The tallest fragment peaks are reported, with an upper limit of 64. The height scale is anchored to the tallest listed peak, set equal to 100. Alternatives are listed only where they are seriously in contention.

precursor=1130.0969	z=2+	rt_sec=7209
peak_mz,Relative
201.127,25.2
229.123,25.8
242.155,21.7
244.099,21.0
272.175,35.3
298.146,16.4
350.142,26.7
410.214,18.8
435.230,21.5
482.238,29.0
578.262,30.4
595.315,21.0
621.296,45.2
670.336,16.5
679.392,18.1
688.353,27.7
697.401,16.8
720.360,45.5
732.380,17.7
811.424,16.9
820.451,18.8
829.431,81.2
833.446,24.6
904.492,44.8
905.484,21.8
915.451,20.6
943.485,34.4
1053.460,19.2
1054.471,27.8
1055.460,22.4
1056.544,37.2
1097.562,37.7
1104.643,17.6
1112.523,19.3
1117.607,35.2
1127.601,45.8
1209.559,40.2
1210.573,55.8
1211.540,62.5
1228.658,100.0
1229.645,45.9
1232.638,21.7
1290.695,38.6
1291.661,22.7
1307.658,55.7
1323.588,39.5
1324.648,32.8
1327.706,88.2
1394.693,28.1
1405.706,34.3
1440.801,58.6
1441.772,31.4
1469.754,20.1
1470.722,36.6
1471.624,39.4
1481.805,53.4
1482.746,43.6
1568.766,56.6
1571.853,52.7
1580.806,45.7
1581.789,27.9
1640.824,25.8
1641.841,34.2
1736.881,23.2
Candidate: LMNESLMLVTALNPHIGYDK [0.90]
Mods: none
Error: +15.6 ppm
Intensity explained: 29%
Protein match: Fumarate hydratase, mitochondrial (FH, P07954)
Protein positions: 448-467
Organism: Homo sapiens
Precursor neutral mass: 2258.179 Da
Annotation: 482.238 -> y(4)+, 595.315 -> y(5)+, 670.336 -> b(6)-H2O+, 688.353 -> b(6)+, 732.380 -> y(6)+, 811.424 -> y(7)-H2O+, 829.431 -> y(7)+, 915.451 -> b(8)-NH3+, 943.485 -> y(8)+, 1056.544 -> y(9)+, 1127.601 -> y(10)+, 1228.658 -> y(11)+, 1327.706 -> y(12)+, 1440.801 -> y(13)+, 1571.853 -> y(14)+

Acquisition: Organism(s): Homo sapiens. Digested with trypsin. These are HCD spectra acquired on Q Exactive.